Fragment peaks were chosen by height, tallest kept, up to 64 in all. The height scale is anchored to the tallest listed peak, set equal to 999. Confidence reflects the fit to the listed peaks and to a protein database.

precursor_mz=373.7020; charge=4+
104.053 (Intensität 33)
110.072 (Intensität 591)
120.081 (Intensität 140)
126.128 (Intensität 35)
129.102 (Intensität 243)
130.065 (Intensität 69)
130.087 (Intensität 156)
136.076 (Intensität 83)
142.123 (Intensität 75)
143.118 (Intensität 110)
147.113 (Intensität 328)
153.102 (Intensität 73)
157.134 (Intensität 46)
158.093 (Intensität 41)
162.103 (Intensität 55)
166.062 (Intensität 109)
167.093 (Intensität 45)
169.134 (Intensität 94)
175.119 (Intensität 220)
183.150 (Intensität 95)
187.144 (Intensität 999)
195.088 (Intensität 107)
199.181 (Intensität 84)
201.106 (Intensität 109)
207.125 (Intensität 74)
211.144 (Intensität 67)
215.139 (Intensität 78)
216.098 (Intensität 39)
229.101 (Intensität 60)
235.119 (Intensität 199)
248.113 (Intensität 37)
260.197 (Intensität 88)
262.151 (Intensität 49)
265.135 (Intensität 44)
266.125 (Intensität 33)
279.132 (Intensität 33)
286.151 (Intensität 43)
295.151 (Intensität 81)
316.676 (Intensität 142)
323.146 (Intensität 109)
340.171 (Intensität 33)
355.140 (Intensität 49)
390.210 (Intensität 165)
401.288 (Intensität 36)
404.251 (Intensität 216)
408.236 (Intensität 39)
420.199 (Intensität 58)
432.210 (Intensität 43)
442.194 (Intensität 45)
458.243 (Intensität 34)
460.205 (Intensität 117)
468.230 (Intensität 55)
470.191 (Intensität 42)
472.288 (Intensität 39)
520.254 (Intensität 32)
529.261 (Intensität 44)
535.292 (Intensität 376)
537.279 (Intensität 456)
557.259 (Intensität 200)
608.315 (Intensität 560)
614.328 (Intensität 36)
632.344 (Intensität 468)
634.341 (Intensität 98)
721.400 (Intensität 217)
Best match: TLPHGAGHLAFSQR
Assignment confidence: confident
Mods: none
Chemical formula: C66H102N22O18
Explained intensity: 54%
Backbone bonds with an ion: 7 of 13
Protein match: WD repeat-containing protein 46 (WDR46, O15213)
Residues: 399-412
Protein's organism: Homo sapiens
Ion assignments: 175.119 (y1 +R), 390.210 (y3 +SQ), 537.279 (y4 +F), 608.315 (y5 +A), 721.400 (y6 +L), 458.243 (y8 2+ +GH), 215.139 (b2 +TL), 158.093 (y1-NH3), 286.151 (y2-NH3), 520.254 (y4-NH3), 187.144 (a2), 167.093 (internal HG-CO), 183.150 (internal LP-CO), 195.088 (internal HG), 207.125 (internal PH-CO), 211.144 (internal LP), 216.098 (internal SQ), 235.119 (internal PH), 266.125 (internal HGA), 323.146 (internal HGAG), 420.199 (internal PHGAG), 557.259 (internal PHGAGH), 110.072 (imm H), 120.081 (imm F)

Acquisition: In terms of species, the sample is from Homo sapiens. Recorded for this sample: material: cell line; strain: JHOS4. Protein digestion was performed with trypsin. MS2 fragmentation method: HCD.